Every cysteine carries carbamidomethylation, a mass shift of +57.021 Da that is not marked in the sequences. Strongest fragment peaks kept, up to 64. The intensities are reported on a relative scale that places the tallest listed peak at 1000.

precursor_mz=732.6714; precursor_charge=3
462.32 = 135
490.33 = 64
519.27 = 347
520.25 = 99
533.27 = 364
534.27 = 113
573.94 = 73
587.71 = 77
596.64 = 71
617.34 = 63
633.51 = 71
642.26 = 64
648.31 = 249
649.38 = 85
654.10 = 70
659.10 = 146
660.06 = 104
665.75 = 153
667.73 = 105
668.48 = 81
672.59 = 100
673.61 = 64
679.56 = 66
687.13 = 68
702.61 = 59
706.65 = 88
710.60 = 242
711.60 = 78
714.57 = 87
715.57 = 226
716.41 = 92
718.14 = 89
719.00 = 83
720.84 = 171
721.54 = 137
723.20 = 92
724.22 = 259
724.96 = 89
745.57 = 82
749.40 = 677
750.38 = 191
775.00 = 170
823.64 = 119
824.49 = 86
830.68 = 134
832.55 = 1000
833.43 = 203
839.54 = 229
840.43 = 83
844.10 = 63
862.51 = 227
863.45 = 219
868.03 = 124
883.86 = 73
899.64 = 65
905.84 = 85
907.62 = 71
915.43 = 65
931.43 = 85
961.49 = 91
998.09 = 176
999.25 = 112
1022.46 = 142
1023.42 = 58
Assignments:
462.32: y3
519.27: y4
648.31: y5
749.40: y6
862.51: y7
1022.46: y8
633.51: y10 2+
832.55: y13 2+
533.27: b4
931.43: b7
587.71: b9 2+
667.73: b10 2+
839.54: b13 2+
868.03: b14 2+
775.00: b12 2+ or y12-H2O 2+
520.25: y4 13C
534.27: b4 13C
649.38: y5 13C
750.38: y6 13C
1023.42: y8 13C
Interpretation: AKFWPDWNECITEGWTR
Chance of being right: 99%
Chemical formula: C101H138N26O28S; Observed mass: 2194.992 Da

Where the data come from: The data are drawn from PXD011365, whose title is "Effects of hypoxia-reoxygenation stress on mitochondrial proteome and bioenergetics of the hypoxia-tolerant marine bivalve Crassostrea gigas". Source organism: Magallana gigas. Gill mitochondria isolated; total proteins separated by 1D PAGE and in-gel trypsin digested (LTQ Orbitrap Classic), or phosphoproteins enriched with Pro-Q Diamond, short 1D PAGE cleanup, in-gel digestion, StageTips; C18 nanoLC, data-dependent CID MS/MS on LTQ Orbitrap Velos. Proteolysis was carried out with trypsin. The fragment scans are low resolution (about ±0.5 m/z).